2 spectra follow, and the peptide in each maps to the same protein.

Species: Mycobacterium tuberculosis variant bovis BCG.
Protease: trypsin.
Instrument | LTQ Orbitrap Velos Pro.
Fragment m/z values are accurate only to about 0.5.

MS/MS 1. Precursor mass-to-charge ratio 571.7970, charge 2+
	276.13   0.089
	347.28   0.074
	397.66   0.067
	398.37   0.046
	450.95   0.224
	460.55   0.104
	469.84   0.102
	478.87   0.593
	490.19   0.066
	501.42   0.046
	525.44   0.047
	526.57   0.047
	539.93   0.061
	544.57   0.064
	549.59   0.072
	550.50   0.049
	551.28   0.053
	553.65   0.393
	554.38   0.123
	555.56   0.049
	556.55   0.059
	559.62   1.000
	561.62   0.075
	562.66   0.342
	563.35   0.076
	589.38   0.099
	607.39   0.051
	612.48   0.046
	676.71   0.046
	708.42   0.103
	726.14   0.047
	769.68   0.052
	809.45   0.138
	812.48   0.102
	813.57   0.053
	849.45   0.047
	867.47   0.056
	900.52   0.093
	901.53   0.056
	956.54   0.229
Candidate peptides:
#1 SVFTTM[Oxidation]LATR (prob. 0.99)
Annotation:
mz,ion
478.87,y8++
562.66,precursor-H2O++
956.54,y8
809.45,y7
708.42,y6
469.84,y8-H2O++
589.38,y5-H2O
276.13,y2
347.28,y3
867.47,b8
607.39,y5
849.45,b8-H2O

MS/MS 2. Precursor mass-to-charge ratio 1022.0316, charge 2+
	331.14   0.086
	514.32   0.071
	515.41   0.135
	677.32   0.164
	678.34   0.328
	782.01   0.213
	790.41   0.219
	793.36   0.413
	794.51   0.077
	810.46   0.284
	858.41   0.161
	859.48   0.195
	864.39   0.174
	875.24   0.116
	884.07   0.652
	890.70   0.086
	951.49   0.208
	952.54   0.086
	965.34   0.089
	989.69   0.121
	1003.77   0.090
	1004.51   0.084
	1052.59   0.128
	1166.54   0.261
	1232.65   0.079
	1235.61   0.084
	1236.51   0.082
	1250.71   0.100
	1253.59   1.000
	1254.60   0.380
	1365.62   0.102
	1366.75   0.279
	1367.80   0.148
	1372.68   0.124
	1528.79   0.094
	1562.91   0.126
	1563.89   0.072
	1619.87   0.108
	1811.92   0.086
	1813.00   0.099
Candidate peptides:
#1 IYFGPVISNTSADYAIVGR (prob. 0.99)
Annotation:
mz,ion
1253.59,y12
884.07,y17++
793.36,y7
1254.60,y12 iso1
678.34,y6
810.46,y16++
1366.75,y13
1166.54,y11
790.41,b7
782.01,y15++
951.49,y9
859.48,b8-H2O
864.39,y8
677.32,b6
1367.80,y13 iso1
515.41,y5
1052.59,y10
1562.91,y15
1619.87,y16
1365.62,b13
1250.71,b12
1813.00,b17 iso1
1528.79,b14
965.34,y18++
952.54,y9 iso1
1811.92,b17
331.14,y3
1235.61,y12-H2O
1236.51,y12-H2O iso1
1232.65,b12-H2O
794.51,y7 iso1
1563.89,y15 iso1

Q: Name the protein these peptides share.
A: UPF0182 protein Rv3193c (Rv3193c, P9WFL3).

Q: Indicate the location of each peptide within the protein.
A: SVFTTMLATR (53-62), IYFGPVISNTSADYAIVGR (491-509).

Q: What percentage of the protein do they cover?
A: That is 29 of 992 residues, so 3%.